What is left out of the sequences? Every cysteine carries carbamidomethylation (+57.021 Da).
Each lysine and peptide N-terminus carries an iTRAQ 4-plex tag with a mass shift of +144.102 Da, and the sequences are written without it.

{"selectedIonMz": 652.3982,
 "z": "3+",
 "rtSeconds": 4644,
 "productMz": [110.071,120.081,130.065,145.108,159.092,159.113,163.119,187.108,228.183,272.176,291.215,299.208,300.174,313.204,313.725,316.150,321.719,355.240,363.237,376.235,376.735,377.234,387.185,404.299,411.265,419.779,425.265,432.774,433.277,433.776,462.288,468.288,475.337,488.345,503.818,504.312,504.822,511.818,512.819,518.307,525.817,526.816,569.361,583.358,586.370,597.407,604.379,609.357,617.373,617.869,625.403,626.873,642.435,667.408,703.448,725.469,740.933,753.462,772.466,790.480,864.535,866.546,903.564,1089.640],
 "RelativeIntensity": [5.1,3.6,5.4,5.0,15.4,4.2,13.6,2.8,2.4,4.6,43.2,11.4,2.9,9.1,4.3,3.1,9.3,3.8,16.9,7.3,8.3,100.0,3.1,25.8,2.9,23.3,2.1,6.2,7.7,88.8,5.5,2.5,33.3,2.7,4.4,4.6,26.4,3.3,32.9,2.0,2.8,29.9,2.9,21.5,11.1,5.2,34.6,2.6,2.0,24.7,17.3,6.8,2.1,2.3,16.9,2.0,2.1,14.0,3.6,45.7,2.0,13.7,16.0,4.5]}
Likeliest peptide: KAHQLWLSVEALK
Match probability: 99%
Modifications: only the fixed ones | Calculated monoisotopic mass: 1954.1729 Da | Mass error: -0.1 ppm | Intensity explained: 74% | Backbone bonds with an ion: 11 of 12 | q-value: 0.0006 | Protein: MICOS complex subunit MIC60 (IMMT, Q16891) | Organism: Homo sapiens | Measured neutral mass: 1954.173 Da
Annotated peaks:
377.234 b4²⁺
433.776 b5²⁺
790.480 y6
291.215 y1
604.379 y4
475.337 y3
526.816 b6²⁺
404.299 y2
617.869 b8-H2O²⁺
583.358 b7²⁺
625.403 b3
703.448 y5
903.564 y7
159.092 W immonium
753.462 b4
866.546 b5
586.370 y4-H2O
313.204 b3²⁺
626.873 b8²⁺
597.407 a3
110.071 H immonium
145.108 intact tag
272.176 int. LW-CO
1089.640 y8
159.113 int. SV-CO
772.466 y6-H2O
387.185 int. SVEA
316.150 int. SVE
300.174 int. LW
187.108 int. SV
488.345 b2
667.408 b9-H2O²⁺
740.933 b10²⁺
425.265 b5-NH3²⁺
518.307 b6-NH3²⁺
725.469 a4

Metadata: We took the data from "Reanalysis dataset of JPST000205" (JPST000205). The sample was prepared from Homo sapiens. Sample details: strain: HCT116; material: cells; health: colorectal cancer; itraq mix: metastatic clone (116, 117) vs non-metastatic parent clone (114, 115). Proteolytic enzyme: trypsin. Instrument used: LTQ Orbitrap Velos.